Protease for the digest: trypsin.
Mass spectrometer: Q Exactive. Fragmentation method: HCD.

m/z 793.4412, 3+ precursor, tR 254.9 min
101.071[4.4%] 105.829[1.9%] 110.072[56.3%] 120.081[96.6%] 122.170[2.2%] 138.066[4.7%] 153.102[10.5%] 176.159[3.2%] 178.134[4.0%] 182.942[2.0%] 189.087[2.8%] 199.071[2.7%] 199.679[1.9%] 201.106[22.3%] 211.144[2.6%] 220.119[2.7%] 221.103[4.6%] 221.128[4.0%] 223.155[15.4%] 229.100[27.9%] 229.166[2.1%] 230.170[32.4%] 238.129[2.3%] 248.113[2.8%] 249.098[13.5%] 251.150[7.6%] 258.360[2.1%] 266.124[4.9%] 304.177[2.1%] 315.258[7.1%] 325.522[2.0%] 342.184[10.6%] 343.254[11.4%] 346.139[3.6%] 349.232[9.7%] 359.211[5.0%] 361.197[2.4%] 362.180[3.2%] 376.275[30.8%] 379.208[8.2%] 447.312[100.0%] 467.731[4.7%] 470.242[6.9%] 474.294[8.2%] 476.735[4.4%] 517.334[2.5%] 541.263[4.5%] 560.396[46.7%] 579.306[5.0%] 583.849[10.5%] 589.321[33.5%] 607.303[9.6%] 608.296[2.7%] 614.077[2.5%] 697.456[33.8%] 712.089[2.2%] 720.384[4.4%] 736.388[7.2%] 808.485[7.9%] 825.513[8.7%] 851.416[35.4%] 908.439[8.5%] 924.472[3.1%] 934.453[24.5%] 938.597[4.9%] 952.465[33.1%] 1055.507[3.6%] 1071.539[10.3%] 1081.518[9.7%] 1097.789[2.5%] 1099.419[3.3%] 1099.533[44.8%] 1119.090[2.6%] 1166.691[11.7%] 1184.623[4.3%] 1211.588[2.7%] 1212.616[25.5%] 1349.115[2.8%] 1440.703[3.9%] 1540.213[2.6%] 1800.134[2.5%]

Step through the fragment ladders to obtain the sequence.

The 3+ precursor at m/z 793.4412 corresponds to a neutral mass of 2377.302 Da.

y series, reading in from the C-terminus, initial value water plus a proton (19.018):
y1 376.275: +357.257 = K(+229.16)
y2 447.312: +71.037 = A
y3 560.396: +113.084 = L/I
y4 697.456: +137.060 = H
y5 825.513: +128.057 = Q
y6 938.597: +113.084 = L/I
y8 1166.691: +228.094 = a gap consistent with D + L/I, or E + V, or M + P, or N + N
MH+ minus the last y ion: 1211.62 = a stretch of undetermined residues

b series, N-terminal residue first, counted from a proton (1.007):
b1 343.254: +342.247 = L/I with the terminal +229.16
b2 474.294: +131.040 = M
b3 589.321: +115.027 = D
b4 736.388: +147.067 = F
b5 851.416: +115.028 = D
b6 952.465: +101.049 = T
b7 1099.533: +147.068 = F
b8 1212.616: +113.083 = L/I
b10 1440.703: +228.087 = a gap consistent with M + P, or N + N

Putting the steps together: [TMT6plex]-LMDFDTFL<228.087>LQHLAK[TMT6plex]. This is not a full sequence. Read L as L or I.

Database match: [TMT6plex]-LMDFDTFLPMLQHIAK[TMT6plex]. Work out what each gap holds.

Gap 228.087 -> PM (228.093)
Whole peptide: calculated 2377.294 Da, measured 2377.302.

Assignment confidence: 0.99
Peak labels: imm(Q) at 101.07 | imm(H) at 110.07 | imm(F) at 120.08 | internal-PM-CO at 201.11 | internal-LP at 211.14 | internal-HI-CO at 223.16 | internal-PM at 229.10 | tag ion at 230.17 | internal-QH-CO at 238.13 | internal-HI at 251.15 | internal-QH at 266.12 | a1 at 315.26 | internal-LPM at 342.18 | b1 at 343.25 | y4 2+ at 349.23 | y1 at 376.28 | internal-LQH at 379.21 | y2 at 447.31 | internal-PMLQ at 470.24 | b2 at 474.29 | y3 at 560.40 | y8 2+ at 583.85 | b3 at 589.32 | internal-PMLQH at 607.30 | y4 at 697.46 | internal-PMLQHI at 720.38 | b4 at 736.39 | y5-NH3 at 808.49 | y5 at 825.51 | b5 at 851.42 | a6 at 924.47 | b6-H2O at 934.45 | y6 at 938.60 | b6 at 952.47 | a7 at 1071.54 | b7-H2O at 1081.52 | b7 at 1099.53 | y8 at 1166.69 | a8 at 1184.62 | b8 at 1212.62 | b10 at 1440.70